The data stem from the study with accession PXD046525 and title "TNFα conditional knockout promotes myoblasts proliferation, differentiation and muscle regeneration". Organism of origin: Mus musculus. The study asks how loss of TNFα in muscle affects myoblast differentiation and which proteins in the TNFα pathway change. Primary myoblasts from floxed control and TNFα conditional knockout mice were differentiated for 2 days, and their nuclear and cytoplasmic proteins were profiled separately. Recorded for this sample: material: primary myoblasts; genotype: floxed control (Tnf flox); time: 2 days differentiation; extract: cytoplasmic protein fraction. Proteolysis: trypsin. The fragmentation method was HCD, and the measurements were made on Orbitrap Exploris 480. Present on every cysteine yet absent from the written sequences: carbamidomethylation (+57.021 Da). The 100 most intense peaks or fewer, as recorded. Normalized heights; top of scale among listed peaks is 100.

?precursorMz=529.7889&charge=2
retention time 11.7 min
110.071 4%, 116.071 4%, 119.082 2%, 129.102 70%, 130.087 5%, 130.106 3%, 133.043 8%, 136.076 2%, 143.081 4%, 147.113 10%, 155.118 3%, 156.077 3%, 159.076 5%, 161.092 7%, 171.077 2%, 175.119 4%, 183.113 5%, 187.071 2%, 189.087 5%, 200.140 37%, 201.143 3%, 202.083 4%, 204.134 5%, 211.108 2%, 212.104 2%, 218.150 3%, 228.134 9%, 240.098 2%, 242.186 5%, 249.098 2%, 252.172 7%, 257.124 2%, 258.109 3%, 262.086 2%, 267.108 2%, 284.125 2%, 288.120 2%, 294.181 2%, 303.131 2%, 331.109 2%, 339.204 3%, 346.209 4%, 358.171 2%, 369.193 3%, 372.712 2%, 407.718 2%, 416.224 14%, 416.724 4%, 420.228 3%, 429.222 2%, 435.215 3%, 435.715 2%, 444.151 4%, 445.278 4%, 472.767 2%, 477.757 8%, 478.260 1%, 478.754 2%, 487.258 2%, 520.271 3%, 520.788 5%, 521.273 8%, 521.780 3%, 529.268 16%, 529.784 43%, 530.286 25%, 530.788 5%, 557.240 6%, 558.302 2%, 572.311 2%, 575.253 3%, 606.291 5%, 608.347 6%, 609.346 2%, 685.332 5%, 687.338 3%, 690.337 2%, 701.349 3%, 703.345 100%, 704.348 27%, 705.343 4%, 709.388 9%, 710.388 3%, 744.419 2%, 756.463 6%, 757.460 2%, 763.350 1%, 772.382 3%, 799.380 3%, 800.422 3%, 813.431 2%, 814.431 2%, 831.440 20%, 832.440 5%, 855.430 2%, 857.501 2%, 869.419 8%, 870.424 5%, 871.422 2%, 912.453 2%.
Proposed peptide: NLKPGECLK (0.99)
Mods: only the fixed ones; Formula: C45H79N13O14S; Matched intensity: 66%; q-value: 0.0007; Protein match: Galectin-1 (Lgals1, P16045); Protein positions: 11-19; Taxon: Mus musculus; Measured neutral mass: 1057.563 Da; Peptide ends: one end was not made by the enzyme; Order taken from the database: G5-E6
Interpreted peaks: 147.113 = y1, 420.228 = y3, 606.291 = y5, 703.345 = y6, 831.440 = y7, 416.224 = y7++, 472.767 = y8++, 228.134 = b2, 799.380 = b7, 912.453 = b8, 129.102 = y1-H2O, 130.087 = y1-NH3, 242.186 = y2-H2O, 685.332 = y6-H2O, 813.431 = y7-H2O, 211.108 = b2-NH3, 339.204 = b3-NH3, 200.140 = a2, 521.273 = p-NH3++, 529.784 = p++, 159.076 = internal-GE-CO, 187.071 = internal-GE, 284.125 = internal-PGE, 557.240 = internal-PGECL, 133.043 = immonium C(cam), 130.106 = y1-H2O isotope, 201.143 = a2 isotope, 416.724 = y7++ isotope, 530.286 = p++ isotope, 530.788 = p++ 2nd isotope, 704.348 = y6 isotope, 814.431 = y7-H2O isotope, 832.440 = y7 isotope